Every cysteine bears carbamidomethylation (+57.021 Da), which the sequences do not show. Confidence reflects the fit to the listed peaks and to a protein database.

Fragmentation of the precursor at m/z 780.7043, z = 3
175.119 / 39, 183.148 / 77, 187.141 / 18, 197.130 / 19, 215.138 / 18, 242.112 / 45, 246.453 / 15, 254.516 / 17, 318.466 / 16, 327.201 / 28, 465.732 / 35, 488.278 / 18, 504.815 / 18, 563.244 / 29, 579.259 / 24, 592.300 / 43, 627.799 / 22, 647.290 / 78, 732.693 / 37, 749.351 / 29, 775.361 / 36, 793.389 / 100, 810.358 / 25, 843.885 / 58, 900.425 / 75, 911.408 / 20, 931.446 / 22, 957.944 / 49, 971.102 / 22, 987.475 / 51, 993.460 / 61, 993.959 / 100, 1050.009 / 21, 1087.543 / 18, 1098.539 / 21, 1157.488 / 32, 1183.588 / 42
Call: SGPIADIHTNEPVGHGVNNSFR + a sodium ion in place of a proton (+21.982 Da) (site open)
Probability correct: 0.90
Next best: -
Neutral mass: 2339.091 Da
Explained peaks:
175.119 / 39 (y1), 183.148 / 77 (unknown), 187.141 / 18 (unknown), 197.130 / 19 (int(PV)), 215.138 / 18 (unknown), 242.112 / 45 (b3), 246.453 / 15 (unknown), 254.516 / 17 (unknown), 318.466 / 16 (unknown), 327.201 / 28 (unknown), 465.732 / 35 (y8++), 488.278 / 18 (unknown), 504.815 / 18 (unknown), 563.244 / 29 (unknown), 579.259 / 24 (b11++), 592.300 / 43 (y11++), 627.799 / 22 (b12++), 647.290 / 78 (unknown), 732.693 / 37 (y20+++), 749.351 / 29 (unknown), 775.361 / 36 (y14++), 793.389 / 100 (y7), 810.358 / 25 (unknown), 843.885 / 58 (y15++), 900.425 / 75 (y16++), 911.408 / 20 (unknown), 931.446 / 22 (unknown), 957.944 / 49 (y17++), 971.102 / 22 (unknown), 987.475 / 51 (y9), 993.460 / 61 (y18++), 993.959 / 100 (y18++ isotope), 1050.009 / 21 (y19++), 1087.543 / 18 (unknown), 1098.539 / 21 (y20++), 1157.488 / 32 (unknown), 1183.588 / 42 (y11)

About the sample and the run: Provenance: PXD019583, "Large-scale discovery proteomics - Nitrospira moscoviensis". In terms of species, the sample is from Nitrospira moscoviensis. Experimental condition: run type: fraction series; strain: M-1; genome: NZ_CP011801.1; material: cells; medium: NOB mineral salts medium with nitrite; setting: membrane bioreactor, steady state; extract: soluble protein fraction, high pH reversed-phase fractionated; fraction: high pH fraction 4. The protease used was trypsin. Run on Q Exactive.